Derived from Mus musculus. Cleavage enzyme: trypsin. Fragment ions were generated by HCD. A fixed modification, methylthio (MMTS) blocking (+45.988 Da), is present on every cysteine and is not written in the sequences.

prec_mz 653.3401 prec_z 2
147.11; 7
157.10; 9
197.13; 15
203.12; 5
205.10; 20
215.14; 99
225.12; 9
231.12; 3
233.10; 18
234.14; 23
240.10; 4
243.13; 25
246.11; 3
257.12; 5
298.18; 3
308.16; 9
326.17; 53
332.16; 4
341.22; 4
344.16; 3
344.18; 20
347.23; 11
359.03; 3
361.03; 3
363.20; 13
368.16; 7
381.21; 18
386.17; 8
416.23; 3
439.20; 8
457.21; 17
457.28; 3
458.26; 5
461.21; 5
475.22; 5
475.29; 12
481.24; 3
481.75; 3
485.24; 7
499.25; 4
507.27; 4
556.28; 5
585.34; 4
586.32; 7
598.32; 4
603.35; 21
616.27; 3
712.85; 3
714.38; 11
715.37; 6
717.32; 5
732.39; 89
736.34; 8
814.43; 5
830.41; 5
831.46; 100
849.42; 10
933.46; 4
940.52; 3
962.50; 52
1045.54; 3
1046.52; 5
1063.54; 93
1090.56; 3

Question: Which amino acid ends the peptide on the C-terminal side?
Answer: That is lysine (K).

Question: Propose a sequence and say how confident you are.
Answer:
#1 EITMVEQQISK [99%]

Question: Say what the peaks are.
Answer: 831.46: y7, 215.14: a2, 1063.54: y9, 732.39: y6, 326.17: b3-H2O, 962.50: y8, 243.13: b2, 234.14: y2, 603.35: y5, 344.18: b3, 205.10: int. TM-CO, 233.10: int. TM, 457.21: b4-H2O, 475.29: y4, 347.23: y3, 714.38: y6-H2O, 225.12: b2-H2O, 386.17: int. EQQ, 368.16: int. EQQ-H2O, 147.11: y1, 586.32: y5-NH3, 485.24: int. VEQQ, 715.37: y6-NH3, 556.28: b5-H2O, 814.43: y7-NH3, 458.26: y4-NH3, 203.12: int. MV-CO, 475.22: b4, 257.12: int. QQ, 1046.52: y9-NH3, 461.21: int. TMVE, 332.16: int. TMV, 585.34: y5-H2O, 499.25: int. EQQI, 1045.54: y9-H2O, 416.23: y7^2+, 231.12: int. MV, 481.75: y8^2+, 457.28: y4-H2O